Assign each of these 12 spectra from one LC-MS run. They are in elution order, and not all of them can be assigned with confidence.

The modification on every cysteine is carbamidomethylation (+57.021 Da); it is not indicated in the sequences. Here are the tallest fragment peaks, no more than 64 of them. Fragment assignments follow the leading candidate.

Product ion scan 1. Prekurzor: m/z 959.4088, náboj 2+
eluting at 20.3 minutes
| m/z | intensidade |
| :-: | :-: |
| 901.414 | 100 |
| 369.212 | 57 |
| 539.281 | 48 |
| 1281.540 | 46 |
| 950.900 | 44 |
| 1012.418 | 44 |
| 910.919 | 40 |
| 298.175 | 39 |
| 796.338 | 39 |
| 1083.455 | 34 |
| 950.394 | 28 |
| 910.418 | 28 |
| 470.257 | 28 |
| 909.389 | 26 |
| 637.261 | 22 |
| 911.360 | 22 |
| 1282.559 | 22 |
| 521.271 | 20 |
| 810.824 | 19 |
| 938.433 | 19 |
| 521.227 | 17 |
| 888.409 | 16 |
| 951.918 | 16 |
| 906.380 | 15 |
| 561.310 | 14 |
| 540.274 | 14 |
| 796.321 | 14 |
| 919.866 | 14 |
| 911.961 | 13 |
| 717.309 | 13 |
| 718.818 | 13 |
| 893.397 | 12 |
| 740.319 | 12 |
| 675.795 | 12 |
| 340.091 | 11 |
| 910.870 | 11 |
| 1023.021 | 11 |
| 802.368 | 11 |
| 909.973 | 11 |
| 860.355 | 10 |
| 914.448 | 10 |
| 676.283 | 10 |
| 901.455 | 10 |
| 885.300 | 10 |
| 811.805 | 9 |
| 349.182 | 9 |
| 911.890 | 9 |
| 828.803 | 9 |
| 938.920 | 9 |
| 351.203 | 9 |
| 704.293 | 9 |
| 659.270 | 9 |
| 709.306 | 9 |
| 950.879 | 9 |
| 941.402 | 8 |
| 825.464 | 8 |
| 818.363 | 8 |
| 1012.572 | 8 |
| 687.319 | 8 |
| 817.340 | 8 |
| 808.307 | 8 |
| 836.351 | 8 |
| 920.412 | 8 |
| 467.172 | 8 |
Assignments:
349.182: y(3)
521.227: y(5)
709.306: y(7)
796.338: y(8)
911.360: y(9)
1012.418: y(10)
1083.455: y(11)
1281.540: y(13)
810.824: y(16)(2+)
860.355: y(17)(2+)
298.175: b(3)
369.212: b(4)
470.257: b(5)
637.261: b(6)
906.380: b(9)
675.795: y(14)-H3PO4(2+)
351.203: b(4)-H2O
539.281: b(6)-H3PO4
817.340: b(8)-H2O
910.418: prec-H3PO4(2+)
950.394: prec-H2O(2+)
950.900: prec-NH3(2+)
340.091: int(ATS(ph))
910.919: prec-H3PO4(2+) 13C
Best candidate: TPVATS(ph)PTATDSTSGDSSR
How sure: firm

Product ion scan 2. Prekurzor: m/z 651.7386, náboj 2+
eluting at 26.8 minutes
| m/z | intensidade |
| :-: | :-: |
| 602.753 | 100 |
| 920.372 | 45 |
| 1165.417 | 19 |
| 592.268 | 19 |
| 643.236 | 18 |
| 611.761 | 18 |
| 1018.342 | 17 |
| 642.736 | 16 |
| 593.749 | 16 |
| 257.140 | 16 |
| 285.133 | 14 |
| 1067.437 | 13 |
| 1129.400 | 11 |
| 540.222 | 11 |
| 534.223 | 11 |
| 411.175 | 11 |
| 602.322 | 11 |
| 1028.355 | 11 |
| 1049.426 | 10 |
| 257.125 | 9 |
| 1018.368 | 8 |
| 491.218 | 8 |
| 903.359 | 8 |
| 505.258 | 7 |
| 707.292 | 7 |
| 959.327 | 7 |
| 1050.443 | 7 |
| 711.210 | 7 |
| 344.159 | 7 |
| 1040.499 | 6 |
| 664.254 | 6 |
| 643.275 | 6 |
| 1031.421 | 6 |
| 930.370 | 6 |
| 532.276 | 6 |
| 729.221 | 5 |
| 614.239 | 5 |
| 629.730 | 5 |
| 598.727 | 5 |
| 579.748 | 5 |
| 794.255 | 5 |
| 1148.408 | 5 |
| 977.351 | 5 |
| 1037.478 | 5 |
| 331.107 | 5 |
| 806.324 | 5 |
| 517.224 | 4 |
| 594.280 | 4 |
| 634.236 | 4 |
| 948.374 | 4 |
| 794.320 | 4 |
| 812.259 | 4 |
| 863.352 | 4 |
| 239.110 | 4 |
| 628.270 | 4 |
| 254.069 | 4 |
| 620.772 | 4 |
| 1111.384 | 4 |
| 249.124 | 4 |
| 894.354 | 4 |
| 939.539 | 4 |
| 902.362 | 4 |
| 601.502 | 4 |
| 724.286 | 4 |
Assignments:
257.125: y(2)
344.159: y(3)
491.218: y(4)
592.268: y(5)
707.292: y(6)
794.320: y(7)
1018.342: y(9)
1165.417: y(10)
285.133: b(2)
711.210: b(6)
812.259: b(7)
959.327: b(8)
239.110: y(2)-H2O
863.352: y(8)-H3PO4
920.372: y(9)-H3PO4
1067.437: y(10)-H3PO4
534.223: y(10)-H3PO4(2+)
411.175: b(4)-H3PO4
794.255: b(7)-H2O
948.374: b(9)-H3PO4
1028.355: b(9)-H2O
1049.426: b(10)-H3PO4
1129.400: b(10)-H2O
257.140: a(2)
602.753: prec-H3PO4(2+)
642.736: prec-H2O(2+)
643.236: prec-NH3(2+)
249.124: int(TF)
Best candidate: HFGS(ph)SDTFSTH
How sure: good
Not ruled out: HFGSS(ph)DTFSTH (speculative)

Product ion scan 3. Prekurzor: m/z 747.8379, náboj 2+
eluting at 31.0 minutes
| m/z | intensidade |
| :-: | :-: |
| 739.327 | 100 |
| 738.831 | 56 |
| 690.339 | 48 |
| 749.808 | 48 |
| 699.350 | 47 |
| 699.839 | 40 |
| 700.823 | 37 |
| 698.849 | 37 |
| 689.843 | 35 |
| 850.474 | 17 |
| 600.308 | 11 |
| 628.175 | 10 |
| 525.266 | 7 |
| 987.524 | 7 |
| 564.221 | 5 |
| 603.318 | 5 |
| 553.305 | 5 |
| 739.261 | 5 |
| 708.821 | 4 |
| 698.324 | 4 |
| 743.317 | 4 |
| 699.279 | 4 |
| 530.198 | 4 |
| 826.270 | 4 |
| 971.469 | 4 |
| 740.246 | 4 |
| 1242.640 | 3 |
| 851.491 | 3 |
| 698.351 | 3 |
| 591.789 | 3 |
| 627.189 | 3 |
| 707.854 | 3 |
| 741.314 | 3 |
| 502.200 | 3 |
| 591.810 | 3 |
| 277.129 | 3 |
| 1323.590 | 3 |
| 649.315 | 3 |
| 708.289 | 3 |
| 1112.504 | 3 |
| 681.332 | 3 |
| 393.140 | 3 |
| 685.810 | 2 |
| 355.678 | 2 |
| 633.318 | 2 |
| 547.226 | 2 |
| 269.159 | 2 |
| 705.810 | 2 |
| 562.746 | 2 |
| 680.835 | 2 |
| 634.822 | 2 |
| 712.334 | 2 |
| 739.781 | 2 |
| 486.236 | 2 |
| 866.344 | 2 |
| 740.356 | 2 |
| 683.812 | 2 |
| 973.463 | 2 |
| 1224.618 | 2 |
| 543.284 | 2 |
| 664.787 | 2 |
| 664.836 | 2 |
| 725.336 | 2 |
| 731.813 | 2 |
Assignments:
269.159: y(2)
553.305: y(6)
850.474: y(9)
987.524: y(10)
600.308: y(12)(2+)
683.812: y(13)(2+)
564.221: b(11)(2+)
634.822: y(13)-H3PO4(2+)
547.226: b(5)-H3PO4
627.189: b(5)-H2O
628.175: b(5)-NH3
826.270: b(7)-NH3
698.849: prec-H3PO4(2+)
738.831: prec-H2O(2+)
739.327: prec-NH3(2+)
699.350: prec-H3PO4(2+) 13C
Best candidate: QS(ph)PDHPTVGAGVLH
How sure: good

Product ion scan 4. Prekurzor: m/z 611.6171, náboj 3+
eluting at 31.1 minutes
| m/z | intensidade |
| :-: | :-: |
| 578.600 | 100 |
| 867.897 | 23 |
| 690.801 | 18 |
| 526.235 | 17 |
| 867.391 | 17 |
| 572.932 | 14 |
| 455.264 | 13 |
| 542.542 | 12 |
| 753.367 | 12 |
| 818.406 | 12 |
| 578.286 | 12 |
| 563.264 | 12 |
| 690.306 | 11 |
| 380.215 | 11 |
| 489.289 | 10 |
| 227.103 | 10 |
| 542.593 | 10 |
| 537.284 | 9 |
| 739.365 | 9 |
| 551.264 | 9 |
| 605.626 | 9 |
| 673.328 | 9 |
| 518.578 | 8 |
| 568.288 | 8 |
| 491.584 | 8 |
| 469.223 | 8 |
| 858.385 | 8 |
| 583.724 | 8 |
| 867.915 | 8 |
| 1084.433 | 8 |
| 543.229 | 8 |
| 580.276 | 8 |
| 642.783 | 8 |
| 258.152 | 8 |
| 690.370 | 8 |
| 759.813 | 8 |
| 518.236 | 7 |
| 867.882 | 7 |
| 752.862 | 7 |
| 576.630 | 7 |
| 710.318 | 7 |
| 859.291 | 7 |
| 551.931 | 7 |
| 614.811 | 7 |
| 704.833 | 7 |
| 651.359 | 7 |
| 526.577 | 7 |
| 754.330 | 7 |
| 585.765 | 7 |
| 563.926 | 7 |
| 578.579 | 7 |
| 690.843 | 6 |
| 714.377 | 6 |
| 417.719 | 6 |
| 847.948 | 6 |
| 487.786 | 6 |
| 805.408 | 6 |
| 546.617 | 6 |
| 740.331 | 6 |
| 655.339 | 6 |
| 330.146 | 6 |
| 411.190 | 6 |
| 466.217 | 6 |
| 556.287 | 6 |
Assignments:
466.217: y(3)
563.264: y(4)
859.291: y(6)
1084.433: y(8)
690.306: y(11)(2+)
867.391: y(14)(2+)
578.600: y(14)(3+)
487.786: b(9)(2+)
752.862: b(13)(2+)
818.406: y(14)-H3PO4(2+)
858.385: y(14)-H2O(2+)
605.626: prec-H2O(3+)
753.367: b(13)(2+) 13C
867.897: y(14)(2+) 13C
Best candidate: VPEKPPTPKES(ph)PHFY
How sure: good

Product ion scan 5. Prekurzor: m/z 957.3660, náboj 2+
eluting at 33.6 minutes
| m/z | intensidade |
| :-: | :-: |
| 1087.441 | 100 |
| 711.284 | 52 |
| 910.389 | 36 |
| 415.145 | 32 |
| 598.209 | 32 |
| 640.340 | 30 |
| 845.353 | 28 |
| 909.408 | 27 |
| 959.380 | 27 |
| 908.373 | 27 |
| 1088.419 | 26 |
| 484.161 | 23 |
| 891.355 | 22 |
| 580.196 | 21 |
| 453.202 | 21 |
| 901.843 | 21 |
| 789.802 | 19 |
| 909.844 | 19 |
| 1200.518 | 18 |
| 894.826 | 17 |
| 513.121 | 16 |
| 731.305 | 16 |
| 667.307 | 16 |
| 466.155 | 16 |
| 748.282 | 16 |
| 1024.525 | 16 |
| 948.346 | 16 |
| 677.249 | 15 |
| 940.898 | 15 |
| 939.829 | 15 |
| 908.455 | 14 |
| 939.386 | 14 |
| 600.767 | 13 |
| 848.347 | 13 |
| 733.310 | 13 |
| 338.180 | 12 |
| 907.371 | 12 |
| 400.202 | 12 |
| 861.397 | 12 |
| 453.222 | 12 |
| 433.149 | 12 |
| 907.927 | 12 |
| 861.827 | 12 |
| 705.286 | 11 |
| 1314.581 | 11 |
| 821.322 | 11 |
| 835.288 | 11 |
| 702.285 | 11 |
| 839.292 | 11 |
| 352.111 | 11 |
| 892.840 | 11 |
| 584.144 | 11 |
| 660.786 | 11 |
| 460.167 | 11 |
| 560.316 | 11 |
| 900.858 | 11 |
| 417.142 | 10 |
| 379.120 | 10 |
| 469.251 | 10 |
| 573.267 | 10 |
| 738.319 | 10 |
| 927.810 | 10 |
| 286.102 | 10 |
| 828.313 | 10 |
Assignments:
338.180: y(2)
453.202: y(3)
731.305: y(5)
845.353: y(6)
959.380: y(7)
1087.441: y(9)
1200.518: y(10)
600.767: y(10)(2+)
1314.581: y(11)
513.121: b(4)
828.313: y(6)-NH3
286.102: b(3)-H3PO4
415.145: b(4)-H3PO4
908.373: prec-H3PO4(2+)
948.346: prec-H2O(2+)
460.167: int(EESN)
Best candidate: SS(ph)EESNLGANNYDDYR
How sure: tentative
Not ruled out: S(ph)SEESNLGANNYDDYR (speculative); SSEES(ph)NLGANNYDDYR (speculative)

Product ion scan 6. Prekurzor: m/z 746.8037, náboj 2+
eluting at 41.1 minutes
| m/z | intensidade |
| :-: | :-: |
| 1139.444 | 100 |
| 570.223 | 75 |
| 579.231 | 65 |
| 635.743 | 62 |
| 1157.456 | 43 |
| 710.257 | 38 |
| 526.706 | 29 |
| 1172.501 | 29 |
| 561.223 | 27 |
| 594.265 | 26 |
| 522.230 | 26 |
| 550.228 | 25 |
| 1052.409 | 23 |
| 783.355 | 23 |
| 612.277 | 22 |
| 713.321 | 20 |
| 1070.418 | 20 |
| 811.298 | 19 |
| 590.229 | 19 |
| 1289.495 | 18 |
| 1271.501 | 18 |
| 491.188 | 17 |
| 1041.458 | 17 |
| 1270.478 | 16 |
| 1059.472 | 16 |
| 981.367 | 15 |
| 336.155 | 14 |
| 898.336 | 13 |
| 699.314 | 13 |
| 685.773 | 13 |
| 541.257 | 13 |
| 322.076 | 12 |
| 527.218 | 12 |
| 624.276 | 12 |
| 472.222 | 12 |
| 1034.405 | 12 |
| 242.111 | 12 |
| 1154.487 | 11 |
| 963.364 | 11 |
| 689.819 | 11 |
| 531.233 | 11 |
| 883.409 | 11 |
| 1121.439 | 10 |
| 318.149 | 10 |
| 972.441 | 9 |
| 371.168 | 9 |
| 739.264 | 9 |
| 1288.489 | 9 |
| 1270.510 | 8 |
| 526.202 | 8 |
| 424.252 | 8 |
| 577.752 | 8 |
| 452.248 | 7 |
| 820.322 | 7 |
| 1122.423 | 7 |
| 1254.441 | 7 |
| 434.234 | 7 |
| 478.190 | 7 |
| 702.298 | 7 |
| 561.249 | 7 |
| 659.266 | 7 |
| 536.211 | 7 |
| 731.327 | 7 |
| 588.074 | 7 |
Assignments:
336.155: y(3)
783.355: y(8)
550.228: b(5)
710.257: b(6)
811.298: b(7)
898.336: b(8)
1070.418: b(10)
1157.456: b(11)
1288.489: b(12)
318.149: y(3)-H2O
242.111: b(3)-H3PO4
322.076: b(3)-H2O
452.248: b(5)-H3PO4
612.277: b(6)-H3PO4
713.321: b(7)-H3PO4
981.367: b(9)-H2O
972.441: b(10)-H3PO4
1052.409: b(10)-H2O
1059.472: b(11)-H3PO4
1139.444: b(11)-H2O
1270.478: b(12)-H2O
522.230: a(5)
472.222: int(PLCT)
Best candidate: ATS(ph)PLCTSTASMVS
How sure: good
Not ruled out: AT(ph)SPLCTSTASMVS (speculative)

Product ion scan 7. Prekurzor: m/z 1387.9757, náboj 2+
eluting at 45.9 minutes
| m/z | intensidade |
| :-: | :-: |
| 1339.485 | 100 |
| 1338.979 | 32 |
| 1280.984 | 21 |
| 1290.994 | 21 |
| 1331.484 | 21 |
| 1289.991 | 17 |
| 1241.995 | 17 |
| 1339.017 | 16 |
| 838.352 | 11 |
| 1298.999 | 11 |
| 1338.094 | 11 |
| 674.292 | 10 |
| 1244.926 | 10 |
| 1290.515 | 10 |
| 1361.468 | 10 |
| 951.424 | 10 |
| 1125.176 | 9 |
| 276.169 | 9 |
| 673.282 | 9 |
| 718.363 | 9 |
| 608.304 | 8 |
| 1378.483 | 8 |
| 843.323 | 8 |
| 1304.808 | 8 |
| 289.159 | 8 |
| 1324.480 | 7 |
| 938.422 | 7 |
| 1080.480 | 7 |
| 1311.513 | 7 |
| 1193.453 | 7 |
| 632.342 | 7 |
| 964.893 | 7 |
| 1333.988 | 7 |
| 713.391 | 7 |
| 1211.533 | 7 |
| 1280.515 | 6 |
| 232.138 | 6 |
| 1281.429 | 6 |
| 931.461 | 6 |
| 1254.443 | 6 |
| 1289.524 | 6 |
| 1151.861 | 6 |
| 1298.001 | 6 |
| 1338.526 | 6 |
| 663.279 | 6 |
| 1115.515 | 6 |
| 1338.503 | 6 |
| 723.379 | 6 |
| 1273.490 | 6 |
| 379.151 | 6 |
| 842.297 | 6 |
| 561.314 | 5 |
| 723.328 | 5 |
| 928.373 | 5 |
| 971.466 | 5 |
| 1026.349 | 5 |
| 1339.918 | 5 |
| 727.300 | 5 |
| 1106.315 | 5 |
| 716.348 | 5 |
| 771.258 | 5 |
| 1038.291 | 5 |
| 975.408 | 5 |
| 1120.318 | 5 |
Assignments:
232.138: y(2)
289.159: y(3)
771.258: y(7)
842.297: y(8)
608.304: b(5)
723.328: b(6)
838.352: b(7)
951.424: b(8)
1080.480: b(9)
1211.533: b(10)
673.282: y(7)-H3PO4
1026.349: y(10)-H3PO4
1106.315: y(10)-H2O
1280.515: b(11)-H2O
1338.979: prec-H3PO4(2+)
Best candidate: IHDLEDDLEMSS(ph)DAS(ph)DAS(ph)GEEGGR
How sure: tentative
Not ruled out: IHDLEDDLEMS(ph)SDAS(ph)DAS(ph)GEEGGR (speculative)

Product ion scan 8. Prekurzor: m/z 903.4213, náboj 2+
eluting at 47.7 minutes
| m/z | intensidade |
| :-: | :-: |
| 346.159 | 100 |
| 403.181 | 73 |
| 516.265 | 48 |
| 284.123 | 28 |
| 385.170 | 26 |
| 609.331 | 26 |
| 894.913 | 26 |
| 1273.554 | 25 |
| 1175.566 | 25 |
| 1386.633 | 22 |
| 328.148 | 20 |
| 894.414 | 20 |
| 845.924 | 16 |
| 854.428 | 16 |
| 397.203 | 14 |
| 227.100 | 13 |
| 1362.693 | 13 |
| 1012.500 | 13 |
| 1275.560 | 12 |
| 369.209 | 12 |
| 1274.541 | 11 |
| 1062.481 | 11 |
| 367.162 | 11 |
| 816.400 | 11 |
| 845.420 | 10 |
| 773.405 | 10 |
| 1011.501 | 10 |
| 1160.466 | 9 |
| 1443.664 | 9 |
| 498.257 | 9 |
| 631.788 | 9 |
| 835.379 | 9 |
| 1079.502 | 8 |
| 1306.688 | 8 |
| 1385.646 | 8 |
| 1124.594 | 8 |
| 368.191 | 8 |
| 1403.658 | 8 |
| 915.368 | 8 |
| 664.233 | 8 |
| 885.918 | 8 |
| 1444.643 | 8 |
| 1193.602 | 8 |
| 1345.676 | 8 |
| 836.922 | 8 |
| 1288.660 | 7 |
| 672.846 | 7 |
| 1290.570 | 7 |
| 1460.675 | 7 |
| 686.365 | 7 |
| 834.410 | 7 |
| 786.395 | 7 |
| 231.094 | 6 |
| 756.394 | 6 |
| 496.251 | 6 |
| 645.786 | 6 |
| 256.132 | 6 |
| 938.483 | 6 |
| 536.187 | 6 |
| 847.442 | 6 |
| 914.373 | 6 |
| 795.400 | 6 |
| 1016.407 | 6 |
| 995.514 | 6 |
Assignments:
346.159: y(3)
403.181: y(4)
516.265: y(5)
686.365: y(7)
773.405: y(8)
1011.501: y(10)
1124.594: y(11)
1290.570: b(12)
645.786: b(12)(2+)
1403.658: b(13)
1460.675: b(14)
231.094: y(2)-H2O
328.148: y(3)-H2O
385.170: y(4)-H2O
498.257: y(5)-H2O
368.191: b(4)-H2O
664.233: b(6)-H2O
834.410: b(8)-H3PO4
914.373: b(8)-H2O
915.368: b(8)-NH3
1016.407: b(9)-NH3
1079.502: b(11)-H3PO4
1160.466: b(11)-NH3
1273.554: b(12)-NH3
1385.646: b(13)-H2O
1386.633: b(13)-NH3
1362.693: b(14)-H3PO4
1443.664: b(14)-NH3
835.379: b(16)-NH3(2+)
854.428: prec-H3PO4(2+)
894.414: prec-H2O(2+)
894.913: prec-NH3(2+)
227.100: int(PE)
284.123: int(GPE)
Best candidate: QVSAS(ph)ELHTSGILGPET
How sure: tentative
Not ruled out: QVS(ph)ASELHTSGILGPET (speculative)

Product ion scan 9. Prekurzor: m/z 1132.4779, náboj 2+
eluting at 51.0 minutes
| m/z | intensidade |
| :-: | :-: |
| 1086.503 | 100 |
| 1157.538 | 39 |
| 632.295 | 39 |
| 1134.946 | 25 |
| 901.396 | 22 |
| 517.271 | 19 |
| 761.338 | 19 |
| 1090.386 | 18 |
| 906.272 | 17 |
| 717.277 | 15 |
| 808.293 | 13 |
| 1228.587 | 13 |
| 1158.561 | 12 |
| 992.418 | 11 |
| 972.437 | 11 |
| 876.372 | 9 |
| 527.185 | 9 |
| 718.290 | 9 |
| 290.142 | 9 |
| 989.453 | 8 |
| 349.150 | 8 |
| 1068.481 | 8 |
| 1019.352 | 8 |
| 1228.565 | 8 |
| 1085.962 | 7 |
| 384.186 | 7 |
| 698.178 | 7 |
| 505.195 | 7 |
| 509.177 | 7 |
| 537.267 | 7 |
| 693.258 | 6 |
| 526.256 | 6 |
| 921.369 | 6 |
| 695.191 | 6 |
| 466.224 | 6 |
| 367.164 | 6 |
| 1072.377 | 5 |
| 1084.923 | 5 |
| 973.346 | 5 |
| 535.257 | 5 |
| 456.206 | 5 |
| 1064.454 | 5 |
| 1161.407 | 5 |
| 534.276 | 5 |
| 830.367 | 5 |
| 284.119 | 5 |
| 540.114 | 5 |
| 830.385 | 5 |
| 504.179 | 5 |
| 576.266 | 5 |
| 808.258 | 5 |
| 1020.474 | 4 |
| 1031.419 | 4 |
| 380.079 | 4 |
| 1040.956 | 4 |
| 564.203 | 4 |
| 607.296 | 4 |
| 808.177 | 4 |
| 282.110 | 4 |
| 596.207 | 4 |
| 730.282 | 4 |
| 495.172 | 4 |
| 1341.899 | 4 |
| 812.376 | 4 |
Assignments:
290.142: y(2)
517.271: y(5)
632.295: y(6)
761.338: y(7)
876.372: y(8)
989.453: y(9)
1086.503: y(10)
1157.538: y(11)
1228.587: y(12)
384.186: b(4)
808.258: b(7)
972.437: y(9)-NH3
1068.481: y(10)-H2O
367.164: b(4)-NH3
527.185: b(5)-NH3
906.272: b(8)-NH3
1019.352: b(9)-NH3
1090.386: b(10)-NH3
1161.407: b(11)-NH3
540.114: int(CS(ph)PD)
Best candidate: QPGTCS(ph)PDLAAPLDEN(deam)GAVDR
How sure: tentative

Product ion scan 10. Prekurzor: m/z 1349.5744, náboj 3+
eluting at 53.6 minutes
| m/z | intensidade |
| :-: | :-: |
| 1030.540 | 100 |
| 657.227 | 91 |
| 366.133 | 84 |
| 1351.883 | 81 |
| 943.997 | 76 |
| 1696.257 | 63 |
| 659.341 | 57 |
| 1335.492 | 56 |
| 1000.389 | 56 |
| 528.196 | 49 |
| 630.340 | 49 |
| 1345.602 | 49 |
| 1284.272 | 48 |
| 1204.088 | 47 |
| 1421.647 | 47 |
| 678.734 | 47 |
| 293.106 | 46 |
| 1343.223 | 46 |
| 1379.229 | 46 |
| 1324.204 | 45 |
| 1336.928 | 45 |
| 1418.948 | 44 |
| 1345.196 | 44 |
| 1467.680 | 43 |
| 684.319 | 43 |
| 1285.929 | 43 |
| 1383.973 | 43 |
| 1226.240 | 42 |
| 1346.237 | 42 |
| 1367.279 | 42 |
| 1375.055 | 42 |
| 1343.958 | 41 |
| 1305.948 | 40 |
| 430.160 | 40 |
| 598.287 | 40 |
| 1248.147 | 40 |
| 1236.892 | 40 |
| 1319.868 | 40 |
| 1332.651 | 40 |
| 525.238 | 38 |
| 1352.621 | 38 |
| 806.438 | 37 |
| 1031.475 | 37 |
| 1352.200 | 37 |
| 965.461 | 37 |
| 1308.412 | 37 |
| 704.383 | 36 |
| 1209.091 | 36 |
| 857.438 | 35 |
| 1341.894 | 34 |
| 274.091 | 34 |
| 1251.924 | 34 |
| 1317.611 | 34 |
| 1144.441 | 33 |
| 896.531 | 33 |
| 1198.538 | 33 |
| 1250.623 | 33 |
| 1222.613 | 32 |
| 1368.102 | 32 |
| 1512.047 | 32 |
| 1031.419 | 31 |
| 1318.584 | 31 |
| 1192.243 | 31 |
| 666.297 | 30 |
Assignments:
704.383: y(6)
1030.540: y(9)
965.461: y(17)(2+)
1345.602: y(23)(2+)
1343.223: prec-NH3(3+)
Best candidate: MAVES(ph)PSDSAENGQQIM(ox)DEPMGEEEINPQTEEVSIK as its M+2 isotope
How sure: speculative
Not ruled out: MAVES(ph)PSDSAEN(deam)GQQIM(ox)DEPMGEEEINPQTEEVSIK as its M+1 isotope (speculative); MAVESPS(ph)DSAENGQQIM(ox)DEPMGEEEINPQTEEVSIK as its M+2 isotope (speculative)

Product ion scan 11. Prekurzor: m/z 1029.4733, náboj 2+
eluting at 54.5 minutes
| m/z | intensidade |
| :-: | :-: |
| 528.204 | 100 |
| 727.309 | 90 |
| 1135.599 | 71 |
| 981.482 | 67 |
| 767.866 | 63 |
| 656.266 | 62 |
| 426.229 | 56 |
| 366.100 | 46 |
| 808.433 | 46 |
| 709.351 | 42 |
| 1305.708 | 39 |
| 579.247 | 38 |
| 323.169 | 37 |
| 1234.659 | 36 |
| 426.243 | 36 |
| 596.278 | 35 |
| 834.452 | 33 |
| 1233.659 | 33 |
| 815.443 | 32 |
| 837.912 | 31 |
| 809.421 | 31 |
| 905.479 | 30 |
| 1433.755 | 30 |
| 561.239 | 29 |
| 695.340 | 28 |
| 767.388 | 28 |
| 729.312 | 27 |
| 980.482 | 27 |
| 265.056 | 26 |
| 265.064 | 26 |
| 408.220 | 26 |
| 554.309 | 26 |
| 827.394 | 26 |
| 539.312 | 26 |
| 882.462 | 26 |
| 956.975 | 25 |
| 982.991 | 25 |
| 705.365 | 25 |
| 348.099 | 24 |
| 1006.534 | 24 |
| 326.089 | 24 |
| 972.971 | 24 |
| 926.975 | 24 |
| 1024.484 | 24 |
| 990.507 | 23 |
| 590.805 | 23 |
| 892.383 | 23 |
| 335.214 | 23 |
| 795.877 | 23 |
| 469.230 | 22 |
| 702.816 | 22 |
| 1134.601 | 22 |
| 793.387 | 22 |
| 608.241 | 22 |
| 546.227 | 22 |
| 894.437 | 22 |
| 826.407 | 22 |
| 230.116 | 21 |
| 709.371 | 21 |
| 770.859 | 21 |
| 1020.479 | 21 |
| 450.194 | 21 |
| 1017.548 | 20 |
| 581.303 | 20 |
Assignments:
426.229: y(5)
539.312: y(6)
834.452: y(9)
905.479: y(10)
1006.534: y(11)
1134.601: y(12)
1233.659: y(13)
265.056: b(2)
366.100: b(3)
837.912: y(17)-H2O(2+)
348.099: b(3)-H2O
528.204: b(5)-H3PO4
656.266: b(6)-H3PO4
727.309: b(7)-H3PO4
767.866: b(15)-H3PO4(2+)
892.383: b(17)-NH3(2+)
980.482: prec-H3PO4(2+)
1020.479: prec-H2O(2+)
1234.659: y(13) 13C
Best candidate: S(ph)PTMEQAVQTASAHLPAPAA
How sure: firm

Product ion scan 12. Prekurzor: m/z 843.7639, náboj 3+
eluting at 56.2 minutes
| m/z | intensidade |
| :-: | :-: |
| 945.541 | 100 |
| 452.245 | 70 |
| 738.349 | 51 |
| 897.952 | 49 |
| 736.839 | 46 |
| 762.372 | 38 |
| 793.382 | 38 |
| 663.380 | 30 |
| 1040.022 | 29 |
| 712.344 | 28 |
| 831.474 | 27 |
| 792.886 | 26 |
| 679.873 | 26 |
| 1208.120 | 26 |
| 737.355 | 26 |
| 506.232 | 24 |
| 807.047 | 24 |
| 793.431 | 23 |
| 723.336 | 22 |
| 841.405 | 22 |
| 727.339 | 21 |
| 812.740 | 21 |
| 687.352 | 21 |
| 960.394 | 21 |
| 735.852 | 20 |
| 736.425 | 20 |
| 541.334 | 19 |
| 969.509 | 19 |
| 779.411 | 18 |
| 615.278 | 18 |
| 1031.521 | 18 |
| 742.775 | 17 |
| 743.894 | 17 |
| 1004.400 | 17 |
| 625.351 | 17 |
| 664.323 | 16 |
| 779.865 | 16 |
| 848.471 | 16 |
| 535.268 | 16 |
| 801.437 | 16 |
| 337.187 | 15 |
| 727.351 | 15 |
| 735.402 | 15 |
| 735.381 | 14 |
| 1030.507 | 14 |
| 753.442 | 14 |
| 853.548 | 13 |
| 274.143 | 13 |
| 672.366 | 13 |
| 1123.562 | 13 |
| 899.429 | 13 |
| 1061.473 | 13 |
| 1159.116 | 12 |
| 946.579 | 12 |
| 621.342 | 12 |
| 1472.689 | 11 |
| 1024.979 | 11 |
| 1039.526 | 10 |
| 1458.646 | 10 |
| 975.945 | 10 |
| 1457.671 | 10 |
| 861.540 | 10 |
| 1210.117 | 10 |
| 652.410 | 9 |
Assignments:
452.245: y(5)
735.402: y(8)
848.471: y(9)
945.541: y(10)
1061.473: b(10)
615.278: b(12)(2+)
792.886: b(15)(2+)
841.405: b(16)(2+)
897.952: b(17)(2+)
1039.526: b(20)(2+)
1123.562: b(22)(2+)
337.187: y(4)-H2O
687.352: b(14)-H3PO4(2+)
727.339: b(14)-H2O(2+)
743.894: b(15)-H3PO4(2+)
1030.507: b(20)-H2O(2+)
793.382: b(15)(2+) 13C
Best candidate: KPS(ph)PAQAAETPALELPLPSVPAPAP
How sure: fair
Not ruled out: KPSPAQAAET(ph)PALELPLPSVPAPAP (speculative)

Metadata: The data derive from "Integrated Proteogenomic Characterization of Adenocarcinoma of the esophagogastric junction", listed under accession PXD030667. Taxonomy: Homo sapiens. The digest was prepared with trypsin. Analysis was carried out on autoflex.